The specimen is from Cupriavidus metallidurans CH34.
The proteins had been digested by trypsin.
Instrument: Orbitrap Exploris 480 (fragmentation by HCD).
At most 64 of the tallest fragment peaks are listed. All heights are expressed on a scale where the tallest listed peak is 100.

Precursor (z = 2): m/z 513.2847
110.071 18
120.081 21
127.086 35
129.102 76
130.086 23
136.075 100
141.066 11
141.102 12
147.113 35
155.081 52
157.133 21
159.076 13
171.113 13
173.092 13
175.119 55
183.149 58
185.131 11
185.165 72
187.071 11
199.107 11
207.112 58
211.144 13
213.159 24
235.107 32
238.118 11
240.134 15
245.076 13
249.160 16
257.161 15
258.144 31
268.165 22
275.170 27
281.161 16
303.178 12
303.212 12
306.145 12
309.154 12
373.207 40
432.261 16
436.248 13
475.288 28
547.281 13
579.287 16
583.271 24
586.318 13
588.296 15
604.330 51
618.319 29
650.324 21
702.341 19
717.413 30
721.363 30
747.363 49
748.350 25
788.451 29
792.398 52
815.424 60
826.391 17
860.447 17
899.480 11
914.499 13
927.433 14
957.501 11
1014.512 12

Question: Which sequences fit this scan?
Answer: GPT[Dehydrated]AIESIQK - 90%

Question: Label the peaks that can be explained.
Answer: 129.102 is y1-H2O, 155.081 is b2, 604.330 is y5, 147.113 is y1, 127.086 is a2, 258.144 is y2-NH3, 717.413 is y6, 788.451 is y7, 475.288 is y4, 275.170 is y2, 130.086 is y1-NH3, 268.165 is internal T[Dehydrated]AI, 281.161 is a4, 257.161 is y2-H2O, 436.248 is y8++, 586.318 is y5-H2O, 309.154 is b4, 238.118 is b3

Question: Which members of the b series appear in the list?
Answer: b2, b3 and b4.

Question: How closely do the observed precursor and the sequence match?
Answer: Calculated m/z: 513.2849; error: -0.5 ppm.

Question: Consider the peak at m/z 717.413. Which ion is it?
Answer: It is y6 at m/z 717.413: the last 6 residues (IESIQK), charge 1+.

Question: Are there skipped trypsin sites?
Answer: Count: 0.